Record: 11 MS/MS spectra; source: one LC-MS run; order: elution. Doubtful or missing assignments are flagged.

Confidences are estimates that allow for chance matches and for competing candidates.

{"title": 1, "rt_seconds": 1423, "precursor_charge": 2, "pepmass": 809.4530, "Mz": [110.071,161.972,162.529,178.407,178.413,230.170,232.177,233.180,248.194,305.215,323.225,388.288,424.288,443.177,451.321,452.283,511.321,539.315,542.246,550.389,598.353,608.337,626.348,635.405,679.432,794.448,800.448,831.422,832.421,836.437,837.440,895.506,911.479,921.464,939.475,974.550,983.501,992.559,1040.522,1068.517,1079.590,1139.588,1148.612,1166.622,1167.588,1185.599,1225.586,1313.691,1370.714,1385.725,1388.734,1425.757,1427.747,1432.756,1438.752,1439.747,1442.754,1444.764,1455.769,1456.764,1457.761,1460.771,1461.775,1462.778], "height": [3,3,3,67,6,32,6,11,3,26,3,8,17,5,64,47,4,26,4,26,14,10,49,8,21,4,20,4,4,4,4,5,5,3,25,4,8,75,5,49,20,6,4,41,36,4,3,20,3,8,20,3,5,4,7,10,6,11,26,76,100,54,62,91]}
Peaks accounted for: y6+ = 992.56, y1+ = 451.32, b7+ = 1068.52, b3+ = 626.35, b1+ = 452.28, y8+ = 1166.62, b8+ = 1167.59, b2+ = 539.32, y2+ = 550.39, cleaved tag = 305.22, b6+ = 939.48, y3+ = 679.43, precursor-H2O++ = 800.45, y7+ = 1079.59, a1+ = 424.29, a3+ = 598.35, b3-H2O+ = 608.34, a8+ = 1139.59, a7+ = 1040.52, y5+ = 895.51, a6+ = 911.48, int(PSEE) = 443.18, a2+ = 511.32, y8-H2O+ = 1148.61, int(PSEEV) = 542.25, y6-H2O+ = 974.55, b6-H2O+ = 921.46
Hits:
- [TMTpro]-FSSPSEEVK[TMTpro] [very high]

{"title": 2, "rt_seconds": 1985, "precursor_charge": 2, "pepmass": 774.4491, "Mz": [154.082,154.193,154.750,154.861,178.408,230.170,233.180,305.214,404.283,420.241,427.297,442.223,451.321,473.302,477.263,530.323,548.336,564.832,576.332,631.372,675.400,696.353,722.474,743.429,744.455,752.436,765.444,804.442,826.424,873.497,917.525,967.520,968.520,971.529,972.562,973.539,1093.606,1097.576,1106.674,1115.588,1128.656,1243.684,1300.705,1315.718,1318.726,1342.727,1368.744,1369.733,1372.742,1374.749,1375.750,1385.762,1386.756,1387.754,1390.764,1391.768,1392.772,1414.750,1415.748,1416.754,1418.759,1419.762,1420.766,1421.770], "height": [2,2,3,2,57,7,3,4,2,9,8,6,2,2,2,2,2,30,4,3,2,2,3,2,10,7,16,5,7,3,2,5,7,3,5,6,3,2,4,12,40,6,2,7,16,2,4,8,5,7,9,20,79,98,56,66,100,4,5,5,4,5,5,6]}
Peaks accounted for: -
Hits: no reliable match

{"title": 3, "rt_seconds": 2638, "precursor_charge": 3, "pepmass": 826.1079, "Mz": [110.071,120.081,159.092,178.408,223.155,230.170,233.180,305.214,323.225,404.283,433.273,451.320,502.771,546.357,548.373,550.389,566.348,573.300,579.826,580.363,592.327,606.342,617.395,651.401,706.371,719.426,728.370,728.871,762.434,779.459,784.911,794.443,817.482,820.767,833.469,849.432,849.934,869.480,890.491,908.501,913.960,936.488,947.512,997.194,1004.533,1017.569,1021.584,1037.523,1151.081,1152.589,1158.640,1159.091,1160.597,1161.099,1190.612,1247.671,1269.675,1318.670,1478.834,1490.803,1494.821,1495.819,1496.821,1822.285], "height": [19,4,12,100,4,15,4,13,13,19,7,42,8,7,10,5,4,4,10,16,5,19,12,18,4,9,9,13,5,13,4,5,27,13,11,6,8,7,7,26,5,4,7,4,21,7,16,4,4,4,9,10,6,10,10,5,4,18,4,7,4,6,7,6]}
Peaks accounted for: y1+ = 451.32, y5+ = 908.50, b7+ = 1004.53, imm H = 110.07, b1+ = 404.28, b3+ = 606.34, b9+ = 1318.67, y3+ = 651.40, y2+ = 580.36, y6+ = 1021.58, cleaved tag = 305.21, y4+ = 779.46, b10++ M+1 = 728.87, imm W = 159.09, b5+ = 833.47, y7++ = 579.83, b8+ = 1190.61, b4+ = 719.43, y7+ = 1158.64, b10++ = 728.37, b12++ M+1 = 849.93, y5-H2O+ = 890.49, b6+ = 947.51, b12++ = 849.43, y4-NH3+ = 762.43, b11++ = 784.91, y8-NH3+ = 1269.68
Hits:
- [TMTpro]-VSDINNGWQHLEQAEK[TMTpro] [very high]

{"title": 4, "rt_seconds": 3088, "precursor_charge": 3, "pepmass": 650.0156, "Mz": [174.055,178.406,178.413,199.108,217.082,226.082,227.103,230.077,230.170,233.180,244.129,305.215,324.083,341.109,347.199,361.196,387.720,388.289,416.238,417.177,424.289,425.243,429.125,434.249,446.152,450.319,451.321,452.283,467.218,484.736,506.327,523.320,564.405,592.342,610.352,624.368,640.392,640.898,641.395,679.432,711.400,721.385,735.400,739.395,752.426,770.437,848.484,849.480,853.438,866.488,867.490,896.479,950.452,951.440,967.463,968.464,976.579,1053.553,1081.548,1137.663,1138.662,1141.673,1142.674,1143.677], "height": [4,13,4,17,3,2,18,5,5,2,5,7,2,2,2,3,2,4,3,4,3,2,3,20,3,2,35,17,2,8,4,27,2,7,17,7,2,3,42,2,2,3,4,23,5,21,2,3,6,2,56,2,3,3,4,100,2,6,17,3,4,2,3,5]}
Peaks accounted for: b6+ = 968.46, y4+ = 867.49, y2+ = 641.40, y1+ = 451.32, b2+ = 523.32, b4+ = 739.40, y3+ = 770.44, y4++ = 434.25, int(PE) = 227.10, int(PE-CO) = 199.11, b1+ = 452.28, b3+ = 610.35, b7+ = 1081.55, cleaved tag = 305.22, y2-NH3+ = 624.37, b3-H2O+ = 592.34, b5+ = 853.44, a7+ = 1053.55, y3-H2O+ = 752.43, int(ND) = 230.08, int(PEW[Trp->Kynurenin]) = 417.18, b6-NH3+ = 951.44, int(SEND) = 446.15, a1+ = 424.29, y4-H2O+ = 849.48, int(SE) = 217.08, b4-H2O+ = 721.39, b6-H2O+ = 950.45, y4-H2O++ = 425.24, a4+ = 711.40
Hits:
- [TMTpro]-FASENDLPEW[Trp->Kynurenin]K[TMTpro] [high]

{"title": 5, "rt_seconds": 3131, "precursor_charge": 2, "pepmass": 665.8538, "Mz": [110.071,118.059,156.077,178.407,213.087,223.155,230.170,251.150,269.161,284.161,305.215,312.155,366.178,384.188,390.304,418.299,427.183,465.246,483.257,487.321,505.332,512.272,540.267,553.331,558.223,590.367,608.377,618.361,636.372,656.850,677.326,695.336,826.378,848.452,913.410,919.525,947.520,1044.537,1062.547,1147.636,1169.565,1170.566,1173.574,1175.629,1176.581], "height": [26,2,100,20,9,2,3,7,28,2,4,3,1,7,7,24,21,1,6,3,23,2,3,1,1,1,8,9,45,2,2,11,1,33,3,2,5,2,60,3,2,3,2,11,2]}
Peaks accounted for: y1+ = 156.08, b7+ = 1062.55, b3+ = 636.37, b5+ = 848.45, y2+ = 269.16, imm H = 110.07, b1+ = 418.30, b2+ = 505.33, int(PDVD) = 427.18, b8+ = 1175.63, y6+ = 695.34, b3-H2O+ = 618.36, int(PD) = 213.09, a3+ = 608.38, y3+ = 384.19, a1+ = 390.30, y2-H2O+ = 251.15, y4+ = 483.26, b6+ = 947.52, cleaved tag = 305.22, y8+ = 913.41, b2-H2O+ = 487.32, int(PDV) = 312.16, int(PDVDL) = 540.27, a8+ = 1147.64, precursor-H2O++ = 656.85, a6+ = 919.53, y6-H2O+ = 677.33, b7-H2O+ = 1044.54, y4-H2O+ = 465.25, y7+ = 826.38, y3-H2O+ = 366.18
Hits:
- [TMTpro]-ISMPDVDLH [very high]

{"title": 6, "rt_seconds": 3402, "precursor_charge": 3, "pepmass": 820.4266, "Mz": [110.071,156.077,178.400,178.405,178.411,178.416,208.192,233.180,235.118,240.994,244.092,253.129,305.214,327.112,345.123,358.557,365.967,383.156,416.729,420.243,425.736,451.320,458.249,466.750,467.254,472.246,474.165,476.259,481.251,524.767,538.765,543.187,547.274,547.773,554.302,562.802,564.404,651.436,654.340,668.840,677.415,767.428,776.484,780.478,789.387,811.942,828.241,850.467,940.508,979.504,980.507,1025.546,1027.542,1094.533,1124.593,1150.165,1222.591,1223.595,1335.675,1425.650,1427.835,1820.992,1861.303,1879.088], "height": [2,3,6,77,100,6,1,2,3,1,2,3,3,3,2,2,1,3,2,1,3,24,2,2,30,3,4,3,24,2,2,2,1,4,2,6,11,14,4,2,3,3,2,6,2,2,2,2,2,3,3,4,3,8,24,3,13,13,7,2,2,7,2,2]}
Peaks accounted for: y7+ = 1124.59, y1+ = 451.32, y3+ = 651.44, b8+ M+1 = 1223.60, b8+ = 1222.59, y2+ = 564.40, b7+ = 1094.53, b9+ = 1335.68, y7++ = 562.80, y4+ = 780.48, int(PSC[Carbamidomethyl]E) = 474.17, b3+ = 654.34, int(PSC[Carbamidomethyl]-H2O) = 327.11, cleaved tag = 305.21, y6+ = 1027.54, b6+ M+1 = 980.51, b4+ = 767.43, b6+ = 979.50, y5+ = 940.51, int(PSC[Carbamidomethyl]) = 345.12, b5+ = 850.47
Hits:
- [TMTpro]-YADLT[Dehydrated]EDQLPSC[Carbamidomethyl]ESLK[TMTpro] [moderate]
- [TMTpro]-YADLTED[Dehydrated]QLPSC[Carbamidomethyl]ESLK[TMTpro] [very low]

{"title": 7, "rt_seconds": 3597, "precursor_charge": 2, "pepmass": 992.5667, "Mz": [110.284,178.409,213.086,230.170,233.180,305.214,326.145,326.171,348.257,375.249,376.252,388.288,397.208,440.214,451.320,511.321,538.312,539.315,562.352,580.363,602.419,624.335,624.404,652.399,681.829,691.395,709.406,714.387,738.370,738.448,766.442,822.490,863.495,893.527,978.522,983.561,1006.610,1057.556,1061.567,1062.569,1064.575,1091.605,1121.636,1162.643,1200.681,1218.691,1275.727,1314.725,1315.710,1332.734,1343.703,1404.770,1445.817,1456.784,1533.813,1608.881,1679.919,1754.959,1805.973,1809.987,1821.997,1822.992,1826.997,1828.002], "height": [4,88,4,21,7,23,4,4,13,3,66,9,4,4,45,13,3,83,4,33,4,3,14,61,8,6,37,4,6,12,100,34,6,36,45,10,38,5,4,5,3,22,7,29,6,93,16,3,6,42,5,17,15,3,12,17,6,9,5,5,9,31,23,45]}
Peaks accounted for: b4+ = 766.44, y8+ = 1218.69, b2+ = 539.32, b1+ = 376.25, b3+ = 652.40, y1+ = 451.32, b6+ = 978.52, y9+ = 1332.73, y6+ = 1006.61, y3+ = 709.41, y5+ = 893.53, y4+ = 822.49, y2+ = 580.36, b8+ = 1162.64, cleaved tag = 305.21, b7+ = 1091.61, y11+ = 1608.88, b10+ = 1404.77, b9+ = 1275.73, y10+ = 1445.82, a3+ = 624.40, a1+ = 348.26, a2+ = 511.32, a4+ = 738.45, b11+ = 1533.81, precursor-H2O++ = 983.56, y7+ = 1121.64, y9-NH3+ = 1315.71, y3-H2O+ = 691.40, y8-H2O+ = 1200.68, b5+ = 863.50, y2-H2O+ = 562.35, int(PDLA) = 397.21, int(PDL) = 326.17, int(PD) = 213.09, int(INPD) = 440.21, y9-H2O+ = 1314.73
Hits:
- [TMTpro]-AYINPDLALEEK[TMTpro] [very high]

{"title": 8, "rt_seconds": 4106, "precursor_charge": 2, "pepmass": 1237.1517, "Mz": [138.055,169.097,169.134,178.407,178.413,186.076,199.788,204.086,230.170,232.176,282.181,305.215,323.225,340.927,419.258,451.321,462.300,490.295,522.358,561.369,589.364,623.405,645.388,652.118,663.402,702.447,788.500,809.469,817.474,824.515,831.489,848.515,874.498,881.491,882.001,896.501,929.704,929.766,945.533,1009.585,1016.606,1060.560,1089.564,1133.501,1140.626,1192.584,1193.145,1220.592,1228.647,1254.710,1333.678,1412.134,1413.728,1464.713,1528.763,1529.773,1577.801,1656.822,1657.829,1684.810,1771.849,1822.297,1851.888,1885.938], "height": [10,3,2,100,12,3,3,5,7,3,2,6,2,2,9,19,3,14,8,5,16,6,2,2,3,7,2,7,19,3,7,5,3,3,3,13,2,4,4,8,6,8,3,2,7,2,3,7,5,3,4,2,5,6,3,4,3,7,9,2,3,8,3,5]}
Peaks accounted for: y1+ = 451.32, b5+ = 817.47, b3+ = 589.36, b2+ = 490.30, y6+ = 896.50, y13+ M+1 = 1657.83, b1+ = 419.26, y7+ = 1009.59, b8+ = 1060.56, y2+ = 522.36, b4+ = 702.45, y8+ = 1140.63, b9+ = 1220.59, y5+ = 809.47, y13+ = 1656.82, y3+ = 623.41, b11+ = 1464.71, cleaved tag = 305.22, a3+ = 561.37, precursor-NH3++ = 1228.65, y10+ = 1413.73, b10+ = 1333.68, b7+ = 945.53, y11+ M+1 = 1529.77, b6+ = 874.50, a2+ = 462.30, b12+ = 1577.80, y14+ = 1771.85, y11+ = 1528.76
Hits:
- [TMTpro]-NAVLDGADC[Carbamidomethyl]IMLSGETAK[TMTpro] [very high]

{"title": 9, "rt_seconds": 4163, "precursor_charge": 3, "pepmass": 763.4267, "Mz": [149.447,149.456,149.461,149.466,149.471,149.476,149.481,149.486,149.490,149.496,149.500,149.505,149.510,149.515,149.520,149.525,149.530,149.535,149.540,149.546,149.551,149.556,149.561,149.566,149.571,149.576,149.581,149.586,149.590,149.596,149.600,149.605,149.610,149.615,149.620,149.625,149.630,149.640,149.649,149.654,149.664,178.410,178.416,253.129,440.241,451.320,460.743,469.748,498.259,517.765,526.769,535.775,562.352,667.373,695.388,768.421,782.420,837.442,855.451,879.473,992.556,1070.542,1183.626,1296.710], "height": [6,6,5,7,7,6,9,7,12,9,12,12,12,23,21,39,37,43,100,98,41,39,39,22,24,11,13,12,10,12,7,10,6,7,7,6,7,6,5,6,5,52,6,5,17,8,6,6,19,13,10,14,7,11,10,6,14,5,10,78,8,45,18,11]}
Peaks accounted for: y5+ = 879.47, b8+ = 1070.54, b9+ = 1183.63, y5++ = 440.24, y4+ = 782.42, b10+ = 1296.71, b3+ = 667.37, b5+ = 855.45, y3+ = 695.39, y6+ = 992.56, y1+ = 451.32, y2-H2O+ = 562.35, b4+ = 768.42, b5-H2O+ = 837.44
Hits:
- [TMTpro]-TFNTSTGGLLLPSDT[Formyl]K[TMTpro] [high]

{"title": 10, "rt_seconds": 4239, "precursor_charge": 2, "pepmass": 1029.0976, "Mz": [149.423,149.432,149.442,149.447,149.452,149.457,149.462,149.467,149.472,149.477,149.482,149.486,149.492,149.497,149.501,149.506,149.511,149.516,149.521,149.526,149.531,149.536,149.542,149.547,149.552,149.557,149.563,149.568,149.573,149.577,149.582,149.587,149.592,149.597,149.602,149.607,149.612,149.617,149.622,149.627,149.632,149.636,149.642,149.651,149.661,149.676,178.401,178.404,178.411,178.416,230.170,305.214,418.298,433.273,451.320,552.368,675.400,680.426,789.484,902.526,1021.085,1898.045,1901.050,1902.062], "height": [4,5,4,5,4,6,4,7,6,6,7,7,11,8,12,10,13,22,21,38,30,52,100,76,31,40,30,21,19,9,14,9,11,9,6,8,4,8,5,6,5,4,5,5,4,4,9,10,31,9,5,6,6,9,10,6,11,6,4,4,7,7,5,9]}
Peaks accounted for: b3+ = 675.40, y1+ = 451.32, b1+ = 433.27, y2+ = 552.37, y3+ = 680.43, cleaved tag = 305.21, b5+ = 902.53
Hits:
- [TMTpro]-QLEINFNTLQTK[TMTpro] [moderate]

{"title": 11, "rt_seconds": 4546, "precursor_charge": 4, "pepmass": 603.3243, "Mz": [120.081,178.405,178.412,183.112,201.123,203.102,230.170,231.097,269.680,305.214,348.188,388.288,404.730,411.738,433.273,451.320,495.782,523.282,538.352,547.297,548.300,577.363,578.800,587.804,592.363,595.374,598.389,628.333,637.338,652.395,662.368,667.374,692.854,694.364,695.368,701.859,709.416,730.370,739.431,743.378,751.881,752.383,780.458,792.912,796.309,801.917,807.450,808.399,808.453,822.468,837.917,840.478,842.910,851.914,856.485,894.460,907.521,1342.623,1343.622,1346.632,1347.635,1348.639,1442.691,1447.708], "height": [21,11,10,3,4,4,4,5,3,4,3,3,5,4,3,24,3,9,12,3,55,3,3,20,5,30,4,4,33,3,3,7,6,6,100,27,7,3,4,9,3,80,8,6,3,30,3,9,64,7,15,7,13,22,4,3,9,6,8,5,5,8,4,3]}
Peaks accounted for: b4+ = 695.37, y12++ = 752.38, b5+ = 808.45, b3+ = 548.30, y10++ = 637.34, y13++ = 801.92, y3+ = 595.37, y11++ = 701.86, y1+ = 451.32, imm F = 120.08, y9++ = 587.80, y2+ = 538.35, y12-H2O++ = 743.38, b6+ = 907.52, a5+ = 780.46, a4+ = 667.37, y13-H2O++ = 792.91, y11-H2O++ = 692.85, int(TE) = 231.10, cleaved tag = 305.21, int(TE-CO) = 203.10, y10-H2O++ = 628.33, int(VT) = 201.12, b2+ = 433.27, y2++ = 269.68, y3-H2O+ = 577.36, y9-H2O++ = 578.80, int(VT-H2O) = 183.11
Hits:
- [TMTpro]-GADFLVTEVENGGSLGSK[TMTpro] and a sodium ion in place of a proton (+21.982 Da), position not fixed by the fragments [high]

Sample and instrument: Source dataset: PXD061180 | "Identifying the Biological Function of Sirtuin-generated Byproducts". The sample analysed here came from Homo sapiens. HCT116 NP-40 lysates treated 30 min with 1 mM metabolite or water, heated 48-58 °C, soluble fraction pooled, SP3 trypsin/LysC digestion, TMTpro labelling, basic RP fractionation (12 fractions), nanoLC-MS/MS on Orbitrap Fusion Lumos, HCD MS2. Conditions of this sample: strain: HCT116; material: cell lysate; extract: soluble fraction after 48-58 °C heat gradient; multiplexed treatments: water control, O-acetyl-ADP-ribose, ADP-ribose, nicotinamide, NAD, AMP (1 mM each). The protease here was trypsin. Fragmentation by HCD; spectra measured on Orbitrap Fusion Lumos.